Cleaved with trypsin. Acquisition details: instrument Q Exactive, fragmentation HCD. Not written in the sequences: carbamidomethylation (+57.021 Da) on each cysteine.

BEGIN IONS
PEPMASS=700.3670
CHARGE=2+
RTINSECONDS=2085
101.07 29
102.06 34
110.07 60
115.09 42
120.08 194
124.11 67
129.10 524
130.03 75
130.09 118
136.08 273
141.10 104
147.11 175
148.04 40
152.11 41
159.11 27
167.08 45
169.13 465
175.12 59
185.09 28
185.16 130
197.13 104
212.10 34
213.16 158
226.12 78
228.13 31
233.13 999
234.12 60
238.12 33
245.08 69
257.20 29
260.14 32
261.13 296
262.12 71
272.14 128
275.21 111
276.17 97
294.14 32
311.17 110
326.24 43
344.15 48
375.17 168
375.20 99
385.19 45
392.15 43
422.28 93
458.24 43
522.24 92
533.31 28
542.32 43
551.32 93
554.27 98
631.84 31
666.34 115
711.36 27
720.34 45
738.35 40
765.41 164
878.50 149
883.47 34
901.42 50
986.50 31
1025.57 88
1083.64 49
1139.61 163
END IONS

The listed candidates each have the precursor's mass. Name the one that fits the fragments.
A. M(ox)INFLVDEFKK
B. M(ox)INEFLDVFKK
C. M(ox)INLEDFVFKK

M(ox)INFLVDEFKK, listed as A.

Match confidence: confident, 99%
Fragment assignments:
- 102.06: immonium E
- 120.08: immonium F
- 129.10: y1-H2O
- 130.09: y1-NH3
- 147.11: y1
- 185.16: internal LV-CO
- 197.13: b2-CH4SO
- 213.16: internal LV
- 228.13: internal IN
- 233.13: a2
- 234.12: internal NF-CO
- 245.08: internal DE
- 257.20: y2-H2O
- 261.13: b2
- 262.12: internal NF
- 275.21: y2
- 276.17: internal FK
- 311.17: b3-CH4SO
- 344.15: internal VDE
- 375.17: b3
- 375.20: internal INF
- 392.15: internal DEF
- 422.28: y3
- 458.24: b4-CH4SO
- 522.24: b4
- 533.31: y4-H2O
- 551.32: y4
- 666.34: y5
- 765.41: y6
- 878.50: y7
- 1025.57: y8
- 1139.61: y9